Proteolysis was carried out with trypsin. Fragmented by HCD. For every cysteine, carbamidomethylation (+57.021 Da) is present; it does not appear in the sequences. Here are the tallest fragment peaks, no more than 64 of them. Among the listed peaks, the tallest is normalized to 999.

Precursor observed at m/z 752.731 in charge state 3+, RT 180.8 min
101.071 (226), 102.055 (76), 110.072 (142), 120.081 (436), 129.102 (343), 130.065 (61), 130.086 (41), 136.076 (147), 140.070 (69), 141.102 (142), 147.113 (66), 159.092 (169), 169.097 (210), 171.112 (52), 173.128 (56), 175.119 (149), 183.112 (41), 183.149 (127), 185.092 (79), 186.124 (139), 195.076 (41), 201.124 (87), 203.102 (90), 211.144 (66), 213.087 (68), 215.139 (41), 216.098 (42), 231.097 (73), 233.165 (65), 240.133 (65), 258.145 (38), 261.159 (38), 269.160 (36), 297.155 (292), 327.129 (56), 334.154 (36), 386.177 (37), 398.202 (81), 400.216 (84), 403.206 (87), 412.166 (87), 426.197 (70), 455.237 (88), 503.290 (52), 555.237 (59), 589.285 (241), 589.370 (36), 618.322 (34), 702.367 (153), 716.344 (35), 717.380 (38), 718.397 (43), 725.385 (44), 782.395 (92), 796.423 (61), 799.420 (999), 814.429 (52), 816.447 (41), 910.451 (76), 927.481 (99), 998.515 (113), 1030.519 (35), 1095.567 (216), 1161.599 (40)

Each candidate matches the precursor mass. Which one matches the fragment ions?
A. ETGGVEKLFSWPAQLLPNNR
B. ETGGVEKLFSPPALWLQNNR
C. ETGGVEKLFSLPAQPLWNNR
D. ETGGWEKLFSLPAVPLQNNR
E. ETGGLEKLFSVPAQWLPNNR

The answer is C. Looking at matched b and y ions, we get 5 for A, 5 for B, 11 for C, 4 for D and 9 for E.

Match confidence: 0.99
What each peak is:
- y(6), 799.42
- Imm-F, 120.08
- int(PAQ), 297.16
- y(4), 589.29
- Imm-Q, 101.07
- y(9), 1095.57
- int(PA), 169.10
- Imm-W, 159.09
- y(5), 702.37
- y(1), 175.12
- int(PA-CO), 141.10
- int(LP-CO), 183.15
- y(8), 998.52
- y(7), 927.48
- y(6)-NH3, 782.40
- a(2), 203.10
- int(SL), 201.12
- y(3), 403.21
- y(6)++, 400.22
- a(1), 102.06
- y(7)-NH3, 910.45
- b(2), 231.10
- b(5)-H2O, 426.20
- b(2)-H2O, 213.09
- int(LP), 211.14
- int(LF-CO), 233.17
- int(EK-H2O), 240.13
- b(8)-H2O, 796.42
- b(6)-H2O, 555.24
- b(4)-H2O, 327.13
- int(SL-CO), 173.13
- b(8), 814.43
- int(TGG), 216.10
- int(SL-H2O), 183.11
- int(EK), 258.15
- int(LF), 261.16
- y(3)-NH3, 386.18
- b(10)-H2O, 1030.52